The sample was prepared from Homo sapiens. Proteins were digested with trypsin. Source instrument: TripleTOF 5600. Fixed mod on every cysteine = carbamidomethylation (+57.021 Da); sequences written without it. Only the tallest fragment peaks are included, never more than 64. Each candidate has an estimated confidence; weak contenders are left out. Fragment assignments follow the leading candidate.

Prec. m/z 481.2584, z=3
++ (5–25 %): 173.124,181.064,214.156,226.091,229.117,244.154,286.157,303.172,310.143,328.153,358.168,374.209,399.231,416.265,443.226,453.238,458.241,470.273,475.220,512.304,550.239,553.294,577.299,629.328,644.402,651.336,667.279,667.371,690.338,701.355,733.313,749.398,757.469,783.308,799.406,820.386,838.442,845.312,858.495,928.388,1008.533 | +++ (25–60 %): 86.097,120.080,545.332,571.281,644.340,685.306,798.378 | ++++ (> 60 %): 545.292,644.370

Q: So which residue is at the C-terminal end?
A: R = arginine.

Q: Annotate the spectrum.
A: 86.10 -> imm. L/I, 229.12 -> b2, 303.17 -> y2, 358.17 -> b3, 399.23 -> y3-NH3, 416.27 -> y3, 644.37 -> y5, 685.31 -> b6, 757.47 -> y6, 798.38 -> b7, 858.50 -> y7

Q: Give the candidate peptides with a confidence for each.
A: VEEPETLVELQR - 90%

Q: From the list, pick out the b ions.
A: b2, b3, b6 and b7.

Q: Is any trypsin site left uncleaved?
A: No site was missed.

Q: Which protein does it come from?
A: ATP synthase mitochondrial F1 complex assembly factor 2 (ATPAF2, Q8N5M1), residues 144 to 155.

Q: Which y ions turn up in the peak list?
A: y2, y3, y5, y6 and y7.